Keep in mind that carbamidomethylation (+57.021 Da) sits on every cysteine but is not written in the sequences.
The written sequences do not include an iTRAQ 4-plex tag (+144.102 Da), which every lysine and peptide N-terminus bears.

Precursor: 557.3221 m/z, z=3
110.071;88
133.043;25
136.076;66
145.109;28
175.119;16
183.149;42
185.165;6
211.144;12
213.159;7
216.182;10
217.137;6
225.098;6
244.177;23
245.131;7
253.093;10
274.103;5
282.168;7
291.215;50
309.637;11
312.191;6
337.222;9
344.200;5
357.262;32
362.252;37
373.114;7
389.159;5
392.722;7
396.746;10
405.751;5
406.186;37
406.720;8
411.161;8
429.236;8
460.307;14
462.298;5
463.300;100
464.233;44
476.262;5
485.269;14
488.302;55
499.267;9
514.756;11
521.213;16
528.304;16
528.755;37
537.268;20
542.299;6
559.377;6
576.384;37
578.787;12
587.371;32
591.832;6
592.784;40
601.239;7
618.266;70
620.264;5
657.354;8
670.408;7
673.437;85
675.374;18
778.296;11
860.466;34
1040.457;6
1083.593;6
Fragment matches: 463.300: y3 | 110.071: immonium H | 673.437: y5 | 488.302: b3 | 291.215: y1 | 183.149: PI-CO internal | 362.252: y2 | 576.384: y4 | 860.466: b7 | 357.262: b2 | 587.371: b4 | 145.109: cleaved tag | 244.177: b1 | 460.307: a3 | 211.144: PI internal | 216.182: a1 | 253.093: DH internal | 396.746: y6-H2O++ | 499.267: b8++ | 337.222: y5++ | 657.354: y11++ | 411.161: TGDH internal | 245.131: IM internal | 670.408: b5-H2O | 225.098: DH-CO internal | 542.299: y9++ | 1083.593: y9 | 312.191: PIT internal | 559.377: a4 | 217.137: IM-CO internal | 591.832: y10++ | 344.200: IMV internal | 405.751: y6++ | 274.103: TGD internal
Leading candidate: VIMVTGDHPITAK
Certainty: very high
Mass error: -1.9 ppm | Bond coverage: 10 of 12 | Order not fixed by the main ion series: T5-D7

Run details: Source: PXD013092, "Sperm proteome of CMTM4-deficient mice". Biological source: Mus musculus. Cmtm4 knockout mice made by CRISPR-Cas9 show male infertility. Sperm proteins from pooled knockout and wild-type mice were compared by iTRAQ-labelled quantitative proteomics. Sample details: material: sperm; itraq mix: Cmtm4 knockout and wild type. The protease used was trypsin. The instrument in this experiment was Q Exactive.